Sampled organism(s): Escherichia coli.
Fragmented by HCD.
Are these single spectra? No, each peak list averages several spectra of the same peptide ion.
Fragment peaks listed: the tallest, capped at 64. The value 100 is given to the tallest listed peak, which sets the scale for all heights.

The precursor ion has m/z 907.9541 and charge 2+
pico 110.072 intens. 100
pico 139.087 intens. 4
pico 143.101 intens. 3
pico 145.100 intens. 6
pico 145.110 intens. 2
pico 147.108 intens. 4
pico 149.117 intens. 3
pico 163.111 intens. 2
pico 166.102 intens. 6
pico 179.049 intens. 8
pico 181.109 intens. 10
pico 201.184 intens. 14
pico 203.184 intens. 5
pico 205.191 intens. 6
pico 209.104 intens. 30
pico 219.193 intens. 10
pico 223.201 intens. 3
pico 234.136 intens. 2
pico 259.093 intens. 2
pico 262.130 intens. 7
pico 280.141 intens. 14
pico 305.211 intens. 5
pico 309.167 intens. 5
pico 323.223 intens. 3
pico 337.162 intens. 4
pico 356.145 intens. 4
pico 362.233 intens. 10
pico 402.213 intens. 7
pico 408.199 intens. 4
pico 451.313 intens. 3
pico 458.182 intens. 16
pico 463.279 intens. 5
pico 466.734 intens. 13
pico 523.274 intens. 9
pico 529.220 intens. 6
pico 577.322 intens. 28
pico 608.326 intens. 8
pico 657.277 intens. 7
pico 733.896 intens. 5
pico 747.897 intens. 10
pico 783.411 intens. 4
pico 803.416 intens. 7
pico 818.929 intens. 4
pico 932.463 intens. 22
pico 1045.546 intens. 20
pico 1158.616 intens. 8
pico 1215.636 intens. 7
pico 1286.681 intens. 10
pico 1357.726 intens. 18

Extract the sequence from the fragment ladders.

The precursor appears at m/z 907.9541 with charge 2+; its neutral mass is 1813.894 Da.

y series | from C-terminus | start H2O + H+ (19.018):
y? 179.049: +160.031 = a gap that fits C + G (order open)
y? 458.182: +279.133 = residues not identified by this step
y? 529.220: +71.038 = A
y? 657.277: +128.057 = a gap that fits Q, or A + G (order open)
Remainder from the last y ion to MH+: 1157.62 = residues not identified by this step

b series, N-terminal end first, starting from the mass of a proton (1.007):
b1 362.233: +361.226 = G with the terminal +304.21
b2 463.279: +101.046 = T
b3 577.322: +114.043 = N
b5 803.416: +226.094 = a gap that fits E + P (order open)
b6 932.463: +129.047 = E
b7 1045.546: +113.083 = L/I
b8 1158.616: +113.070 = L/I
b9 1215.636: +57.020 = G
b10 1286.681: +71.045 = A
b11 1357.726: +71.045 = A

Sequence with mass gaps: [iTRAQ8plex]-GTN[226.094]ELLGAA[279.133][160.031]. L stands for leucine or isoleucine, which have the same mass.

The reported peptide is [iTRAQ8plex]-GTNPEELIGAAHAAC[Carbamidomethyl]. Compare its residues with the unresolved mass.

Gap 226.094 -> PE (226.095)
Gap 279.133 -> HAA (279.133)
Gap 160.031 -> C[Carbamidomethyl] (160.031)
Its calculated mass is 1813.894 Da, and the precursor gives 1813.894.

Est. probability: 99%
Ion assignments:
110.072,Imm-H
209.104,internal AH
577.322,b3
932.463,b6
1045.546,b7
1357.726,b11
458.182,y4
280.141,internal AAH
181.109,internal AH-CO
1286.681,b10
747.897,b12++
362.233,b1
1158.616,b8
179.049,y1
803.416,b5
1215.636,b9
657.277,y7
529.220,y5
463.279,b2
305.211,cleaved tag
783.411,b13++
337.162,internal GAAH
356.145,internal PEE
818.929,b14++
259.093,internal EE